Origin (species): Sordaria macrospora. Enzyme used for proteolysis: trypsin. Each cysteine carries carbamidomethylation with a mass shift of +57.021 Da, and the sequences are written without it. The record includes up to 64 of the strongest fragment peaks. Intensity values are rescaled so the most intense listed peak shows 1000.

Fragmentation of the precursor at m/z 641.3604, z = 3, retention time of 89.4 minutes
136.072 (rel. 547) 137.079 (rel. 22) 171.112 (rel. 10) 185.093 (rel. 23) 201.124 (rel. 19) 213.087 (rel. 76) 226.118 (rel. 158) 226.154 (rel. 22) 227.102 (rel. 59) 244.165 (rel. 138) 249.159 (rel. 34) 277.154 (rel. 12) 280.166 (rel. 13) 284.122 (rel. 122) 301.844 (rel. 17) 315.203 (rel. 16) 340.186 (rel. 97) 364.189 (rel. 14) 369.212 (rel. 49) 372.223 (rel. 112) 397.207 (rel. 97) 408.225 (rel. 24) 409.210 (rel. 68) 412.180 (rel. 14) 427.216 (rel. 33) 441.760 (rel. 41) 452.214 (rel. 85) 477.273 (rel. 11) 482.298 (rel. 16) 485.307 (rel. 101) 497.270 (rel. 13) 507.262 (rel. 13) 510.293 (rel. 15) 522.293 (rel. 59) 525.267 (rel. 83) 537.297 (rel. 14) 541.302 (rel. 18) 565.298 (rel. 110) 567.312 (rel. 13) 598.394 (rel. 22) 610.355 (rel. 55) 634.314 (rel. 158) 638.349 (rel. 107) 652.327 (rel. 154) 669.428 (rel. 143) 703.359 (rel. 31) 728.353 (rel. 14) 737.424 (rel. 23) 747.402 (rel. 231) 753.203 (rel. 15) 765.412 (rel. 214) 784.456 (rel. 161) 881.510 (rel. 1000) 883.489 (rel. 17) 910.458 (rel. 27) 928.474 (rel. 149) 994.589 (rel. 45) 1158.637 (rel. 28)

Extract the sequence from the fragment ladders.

Precursor m/z = 641.3604, charge = 3+, neutral mass = 1921.059 Da.

Beginning at water plus a proton (19.018), read the y ions from the C-terminus:
y2 244.165: +225.147 = a gap that could be K + P
y3 315.203: +71.038 = A
y4 372.223: +57.020 = G
y5 485.307: +113.084 = L/I
y6 598.394: +113.087 = L/I
y7 669.428: +71.034 = A
y8 784.456: +115.028 = D
y9 881.510: +97.054 = P
y10 994.589: +113.079 = L/I
Gap between the last y ion and the whole peptide (MH+): 927.48 = a stretch that the mass alone does not identify

b ions: N-terminus first, starting mass one proton (1.007):
b2 226.118: +225.111 = a gap that could be P + Q
b4 452.214: +226.096 = a gap that could be E + P
b5 565.298: +113.084 = L/I
b6 652.327: +87.029 = S
b7 765.412: +113.085 = L/I
b8 928.474: +163.062 = Y

Sequence with mass gaps: <gap 225.111><gap 226.096>LSLYLPDALLGA<gap 225.147>. Each L may be isoleucine.

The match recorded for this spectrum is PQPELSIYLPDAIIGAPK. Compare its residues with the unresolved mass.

225.111 Da is PQ, whose residues add up to 225.111.
226.096 Da is PE, whose residues add up to 226.095.
225.147 Da is PK, whose residues add up to 225.148.
Its calculated mass is 1921.056 Da, and the precursor gives 1921.059.

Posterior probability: 99%
Explained peaks: 244.165: y2 | 315.203: y3 | 372.223: y4 | 485.307: y5 | 598.394: y6 | 669.428: y7 | 784.456: y8 | 881.510: y9 | 994.589: y10 | 226.118: b2 | 452.214: b4 | 565.298: b5 | 652.327: b6 | 765.412: b7 | 928.474: b8 | 226.154: y2-18 | 634.314: b6-18 | 747.402: b7-18 | 910.458: b8-18 | 171.112: internal IG | 185.093: internal PD-28 | 201.124: internal LS | 213.087: internal PD | 227.102: internal PE | 249.159: internal IY-28 | 277.154: internal IY | 284.122: internal PDA | 340.186: internal PEL | 364.189: internal SIY | 397.207: internal LPDA | 427.216: internal PELS | 477.273: internal LSIY | 510.293: internal PDAII | 567.312: internal PDAIIG